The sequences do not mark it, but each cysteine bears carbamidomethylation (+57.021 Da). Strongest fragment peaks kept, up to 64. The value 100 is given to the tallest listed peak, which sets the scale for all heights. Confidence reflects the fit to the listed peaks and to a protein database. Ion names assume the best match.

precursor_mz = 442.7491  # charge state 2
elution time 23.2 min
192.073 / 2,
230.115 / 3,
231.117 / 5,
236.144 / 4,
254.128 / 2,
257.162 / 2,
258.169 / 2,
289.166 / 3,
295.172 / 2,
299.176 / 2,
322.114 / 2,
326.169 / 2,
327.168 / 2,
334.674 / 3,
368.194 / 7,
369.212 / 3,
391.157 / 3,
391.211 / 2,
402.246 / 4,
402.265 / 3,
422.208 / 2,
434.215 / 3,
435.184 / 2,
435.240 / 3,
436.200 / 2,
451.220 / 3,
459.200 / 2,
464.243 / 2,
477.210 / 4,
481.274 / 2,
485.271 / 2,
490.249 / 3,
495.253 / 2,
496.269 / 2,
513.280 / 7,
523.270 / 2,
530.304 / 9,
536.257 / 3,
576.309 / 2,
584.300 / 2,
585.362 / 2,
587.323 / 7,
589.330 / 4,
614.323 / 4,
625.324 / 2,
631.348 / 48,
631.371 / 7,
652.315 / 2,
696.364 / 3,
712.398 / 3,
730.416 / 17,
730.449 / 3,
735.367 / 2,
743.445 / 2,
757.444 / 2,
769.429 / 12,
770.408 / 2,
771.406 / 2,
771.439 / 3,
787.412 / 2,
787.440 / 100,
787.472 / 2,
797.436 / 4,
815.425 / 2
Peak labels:
- y2, 289.166
- y3, 402.246
- y4, 530.304
- y5, 631.348
- y6, 730.416
- y7, 787.440
- y4-NH3, 513.280
- y5-NH3, 614.323
- y6-H2O, 712.398
- y7-H2O, 769.429
- y7-NH3, 770.408
- TQ internal, 230.115
Possible identities:
1. PGVTQLNR, confident
Chemical formula: C37H65N13O12
Calculated monoisotopic mass: 883.4876 Da
Explained intensity: 60%
Protein: Beta-galactosidase (lacZ, Q8X685)

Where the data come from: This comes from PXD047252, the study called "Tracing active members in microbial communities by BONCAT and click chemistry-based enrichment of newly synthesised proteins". The study's record names Saccharomyces cerevisiae and Escherichia coli str. K-12 substr. W3110. The digestion used trypsin. The instrument in this experiment was Bruker Daltonics timsTOF series.